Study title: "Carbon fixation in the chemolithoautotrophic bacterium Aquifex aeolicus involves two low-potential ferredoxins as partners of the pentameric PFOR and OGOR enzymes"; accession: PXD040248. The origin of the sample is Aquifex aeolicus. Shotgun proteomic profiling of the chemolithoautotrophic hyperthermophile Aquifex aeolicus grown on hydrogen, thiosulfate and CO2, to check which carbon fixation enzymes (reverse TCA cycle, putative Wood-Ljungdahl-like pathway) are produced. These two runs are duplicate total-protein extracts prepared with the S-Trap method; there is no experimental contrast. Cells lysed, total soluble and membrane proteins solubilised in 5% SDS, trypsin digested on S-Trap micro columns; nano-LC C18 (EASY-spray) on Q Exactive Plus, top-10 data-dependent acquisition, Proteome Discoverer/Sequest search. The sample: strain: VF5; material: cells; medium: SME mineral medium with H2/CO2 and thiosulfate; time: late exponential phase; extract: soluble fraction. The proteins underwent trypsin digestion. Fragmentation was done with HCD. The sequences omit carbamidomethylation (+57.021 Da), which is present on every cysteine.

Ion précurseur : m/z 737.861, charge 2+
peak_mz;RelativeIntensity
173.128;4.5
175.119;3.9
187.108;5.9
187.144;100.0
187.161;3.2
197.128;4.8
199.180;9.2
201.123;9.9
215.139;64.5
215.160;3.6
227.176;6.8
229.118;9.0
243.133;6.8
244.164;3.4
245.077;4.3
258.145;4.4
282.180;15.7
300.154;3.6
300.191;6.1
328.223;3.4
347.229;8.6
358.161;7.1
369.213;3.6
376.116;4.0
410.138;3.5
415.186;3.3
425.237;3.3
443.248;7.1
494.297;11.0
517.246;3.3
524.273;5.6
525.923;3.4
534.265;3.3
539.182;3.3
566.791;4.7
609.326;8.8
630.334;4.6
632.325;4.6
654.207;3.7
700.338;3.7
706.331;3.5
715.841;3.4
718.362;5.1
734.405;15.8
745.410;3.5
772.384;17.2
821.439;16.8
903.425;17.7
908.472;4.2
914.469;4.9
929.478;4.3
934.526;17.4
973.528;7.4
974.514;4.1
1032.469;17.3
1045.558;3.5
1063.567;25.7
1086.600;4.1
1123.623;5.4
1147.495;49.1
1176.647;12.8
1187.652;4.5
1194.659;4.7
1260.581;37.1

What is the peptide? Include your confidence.
TLIDEMYDFTVK - confident, 99%

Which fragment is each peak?
187.144 [a2+], 215.139 [b2+], 1147.495 [y9+], 1260.581 [y10+], 903.425 [y7+], 1032.469 [y8+], 772.384 [y6+], 494.297 [y4+], 201.123 [TV internal], 199.180 [LI-CO internal], 229.118 [ID internal], 609.326 [y5+], 347.229 [y3+], 358.161 [IDE internal], 443.248 [b4+], 227.176 [LI internal], 197.128 [b2-H2O+], 173.128 [TV-CO internal], 245.077 [DE internal], 376.116 [DEM internal], 410.138 [MYD internal], 328.223 [b3+], 539.182 [DEMY internal], 425.237 [b4-H2O+]
Likely co-fragmented peptide: VSLLELSPITFEK, 2+, precursor 738.42. Ions: 187.108 [b2+], 300.191 [b3+], 524.273 [y4+], 734.405 [y6+], 821.439 [y7+], 934.526 [y8+], 1063.567 [y9+], 1176.647 [y10+]